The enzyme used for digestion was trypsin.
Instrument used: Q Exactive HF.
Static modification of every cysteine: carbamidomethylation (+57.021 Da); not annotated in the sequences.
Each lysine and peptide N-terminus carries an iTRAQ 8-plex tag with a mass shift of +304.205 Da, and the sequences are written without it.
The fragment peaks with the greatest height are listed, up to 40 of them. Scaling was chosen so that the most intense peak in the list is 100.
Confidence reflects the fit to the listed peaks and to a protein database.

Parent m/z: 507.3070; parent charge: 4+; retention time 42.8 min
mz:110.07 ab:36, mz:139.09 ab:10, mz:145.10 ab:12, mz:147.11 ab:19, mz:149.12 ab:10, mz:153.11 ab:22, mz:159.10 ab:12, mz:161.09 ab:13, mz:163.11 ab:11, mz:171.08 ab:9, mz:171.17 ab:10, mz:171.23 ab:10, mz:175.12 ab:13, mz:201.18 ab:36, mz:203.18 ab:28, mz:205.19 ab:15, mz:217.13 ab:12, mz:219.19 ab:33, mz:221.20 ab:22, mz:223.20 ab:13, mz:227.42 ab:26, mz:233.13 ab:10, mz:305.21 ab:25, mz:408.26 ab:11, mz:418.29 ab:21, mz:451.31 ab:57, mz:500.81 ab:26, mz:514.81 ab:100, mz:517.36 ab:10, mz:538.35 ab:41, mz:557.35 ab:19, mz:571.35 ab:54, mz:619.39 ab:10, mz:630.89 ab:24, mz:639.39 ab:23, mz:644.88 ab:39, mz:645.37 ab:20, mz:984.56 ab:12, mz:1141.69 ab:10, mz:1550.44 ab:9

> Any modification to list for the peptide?
None.

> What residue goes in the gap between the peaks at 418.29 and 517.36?
A difference of 99.07 is observed; it matches valine (V), residue mass 99.07.

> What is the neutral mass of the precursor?
The m/z less the proton mass (1.00728), all multiplied by 4, is 2025.199 Da.

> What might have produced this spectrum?
LVPREELFVTSK
Reliability: 0.99

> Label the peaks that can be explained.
[(451.31, "y1"), (538.35, "y2"), (639.39, "y3"), (418.29, "b1"), (517.36, "b2"), (514.81, "b6^2+"), (1141.69, "b7"), (571.35, "b7^2+"), (644.88, "b8^2+"), (305.21, "tag ion")]

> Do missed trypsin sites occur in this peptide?
Missed cleavages: 1; C-terminal to R4.

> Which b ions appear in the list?
b1, b2, b6, b7 and b8.

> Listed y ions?
y1, y2 and y3.